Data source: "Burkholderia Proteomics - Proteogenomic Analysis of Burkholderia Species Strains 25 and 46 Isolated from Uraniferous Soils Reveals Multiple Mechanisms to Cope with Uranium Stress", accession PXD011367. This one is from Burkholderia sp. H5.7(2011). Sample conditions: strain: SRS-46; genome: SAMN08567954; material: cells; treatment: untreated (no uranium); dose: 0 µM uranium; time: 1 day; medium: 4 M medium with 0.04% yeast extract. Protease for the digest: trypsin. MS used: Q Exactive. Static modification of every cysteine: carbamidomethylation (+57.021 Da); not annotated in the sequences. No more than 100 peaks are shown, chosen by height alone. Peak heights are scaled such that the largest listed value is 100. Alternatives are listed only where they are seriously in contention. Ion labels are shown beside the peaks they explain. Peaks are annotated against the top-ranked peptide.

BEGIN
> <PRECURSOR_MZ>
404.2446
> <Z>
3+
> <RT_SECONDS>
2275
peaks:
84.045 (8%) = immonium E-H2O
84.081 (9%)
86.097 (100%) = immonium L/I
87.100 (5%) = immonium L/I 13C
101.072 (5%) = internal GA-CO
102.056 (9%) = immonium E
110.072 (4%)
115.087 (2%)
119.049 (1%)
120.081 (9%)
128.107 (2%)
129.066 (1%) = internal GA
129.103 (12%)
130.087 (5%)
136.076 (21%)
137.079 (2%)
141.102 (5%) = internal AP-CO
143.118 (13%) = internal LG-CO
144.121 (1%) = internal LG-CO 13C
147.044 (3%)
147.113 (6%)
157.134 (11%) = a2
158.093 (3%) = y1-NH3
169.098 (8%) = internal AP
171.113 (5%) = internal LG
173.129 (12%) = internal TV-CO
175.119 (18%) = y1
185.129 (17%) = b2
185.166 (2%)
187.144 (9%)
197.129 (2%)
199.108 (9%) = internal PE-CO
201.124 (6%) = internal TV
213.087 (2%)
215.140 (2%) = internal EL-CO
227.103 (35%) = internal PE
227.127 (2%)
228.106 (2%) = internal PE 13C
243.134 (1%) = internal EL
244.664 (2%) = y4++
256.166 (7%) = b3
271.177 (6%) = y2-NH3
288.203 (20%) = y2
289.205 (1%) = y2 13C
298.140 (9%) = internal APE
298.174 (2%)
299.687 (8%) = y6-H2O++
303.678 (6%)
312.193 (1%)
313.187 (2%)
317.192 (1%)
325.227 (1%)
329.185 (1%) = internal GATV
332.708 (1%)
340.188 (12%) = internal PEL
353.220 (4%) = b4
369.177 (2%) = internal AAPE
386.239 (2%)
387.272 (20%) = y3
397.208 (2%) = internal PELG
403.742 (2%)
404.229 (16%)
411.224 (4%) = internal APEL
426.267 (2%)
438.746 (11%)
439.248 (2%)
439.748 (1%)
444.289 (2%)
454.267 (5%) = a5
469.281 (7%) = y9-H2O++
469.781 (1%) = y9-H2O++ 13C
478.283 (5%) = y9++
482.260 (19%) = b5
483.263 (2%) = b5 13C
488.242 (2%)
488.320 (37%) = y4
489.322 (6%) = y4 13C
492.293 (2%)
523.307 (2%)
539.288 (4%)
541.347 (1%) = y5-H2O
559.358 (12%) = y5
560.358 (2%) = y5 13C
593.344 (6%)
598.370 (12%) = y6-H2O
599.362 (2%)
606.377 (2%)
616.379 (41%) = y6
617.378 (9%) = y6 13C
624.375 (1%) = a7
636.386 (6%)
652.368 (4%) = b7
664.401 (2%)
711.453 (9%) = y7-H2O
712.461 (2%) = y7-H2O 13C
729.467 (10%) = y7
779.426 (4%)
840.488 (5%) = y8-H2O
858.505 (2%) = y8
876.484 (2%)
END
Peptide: IAAPELGATVIR (prob. 99%)
Monoisotopic mass: 1209.7081 Da | Matched intensity: 76% | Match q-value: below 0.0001 | Observed mass: 1209.712 Da | Order not fixed by the main ion series: I1-A2